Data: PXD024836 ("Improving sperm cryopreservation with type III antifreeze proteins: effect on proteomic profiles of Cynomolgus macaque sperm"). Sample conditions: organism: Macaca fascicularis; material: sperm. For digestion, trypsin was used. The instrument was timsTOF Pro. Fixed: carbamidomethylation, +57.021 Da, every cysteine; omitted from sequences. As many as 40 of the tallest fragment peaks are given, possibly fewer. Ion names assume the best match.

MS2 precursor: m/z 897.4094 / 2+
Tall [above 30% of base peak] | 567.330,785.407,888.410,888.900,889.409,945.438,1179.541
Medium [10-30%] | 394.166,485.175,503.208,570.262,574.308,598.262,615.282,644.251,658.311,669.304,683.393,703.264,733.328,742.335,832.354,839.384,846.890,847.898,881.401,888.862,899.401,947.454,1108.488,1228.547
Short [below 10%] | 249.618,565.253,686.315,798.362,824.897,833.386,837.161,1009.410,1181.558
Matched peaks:
b5-NH3	485.175
y5	574.308
b6-NH3	598.262
b6	615.282
b7-NH3	669.304
b7	686.315
y7	785.407
b8-NH3	832.354
y15^2	833.386
parent-H2O^2	888.410
parent-NH3^2	888.900
parent-NH3^2 13C	889.409
y8	945.438
b9	1009.410
y9	1108.488
y10	1179.541
Plausible peptides: {"QVGCGIAYCPNQDALK": 0.90}
Modifications: only the fixed ones
Chemical formula: C75H120N22O25S2
Theoretical neutral mass: 1792.8236 Da
Matched intensity: 61%
Backbone bonds with an ion: 6 of 15
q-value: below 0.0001
Neutral mass: 1792.804 Da